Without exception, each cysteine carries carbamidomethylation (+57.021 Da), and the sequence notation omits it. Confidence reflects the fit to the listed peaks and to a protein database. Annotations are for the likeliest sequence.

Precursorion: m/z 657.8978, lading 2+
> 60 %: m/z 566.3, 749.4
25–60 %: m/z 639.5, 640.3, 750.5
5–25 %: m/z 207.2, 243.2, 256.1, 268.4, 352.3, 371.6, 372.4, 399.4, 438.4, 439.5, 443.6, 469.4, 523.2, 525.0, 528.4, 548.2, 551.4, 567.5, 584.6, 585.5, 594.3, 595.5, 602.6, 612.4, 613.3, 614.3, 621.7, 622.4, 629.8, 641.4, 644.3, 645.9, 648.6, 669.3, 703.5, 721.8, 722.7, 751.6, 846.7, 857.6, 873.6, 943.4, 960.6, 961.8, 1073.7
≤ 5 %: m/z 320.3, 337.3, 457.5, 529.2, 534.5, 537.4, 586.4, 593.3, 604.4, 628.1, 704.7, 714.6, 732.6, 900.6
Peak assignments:
469.4,y4
566.3,y5
703.5,y6
352.3,y6++
873.6,y8
960.6,y9
1073.7,y10
537.4,y10++
612.4,b6
749.4,b7
846.7,b8
528.4,y10-H2O++
337.3,b3-H2O
595.5,b6-NH3
732.6,b7-NH3
567.5,y5 iso1
750.5,b7 iso1
Top hit: KLISGIHPPPQK
Conf.: secure
Other candidates: none close
Modifications: none; Backbone bonds with an ion: 6 of 11; Measured neutral mass: 1313.781 Da

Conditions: Species: Mus musculus. Anti-FLAG immunopurification from whole cell extracts, SDS-PAGE with silver staining, shotgun LC-MS/MS on an LTQ Orbitrap. Sample conditions: strain: Neuro2A; material: anti-FLAG immunoprecipitate from whole cell extract; extract: anti-FLAG affinity purification, SDS-PAGE. Proteolysis: trypsin. Acquisition instrument: LTQ Orbitrap. Fragment m/z values are accurate only to about 0.5.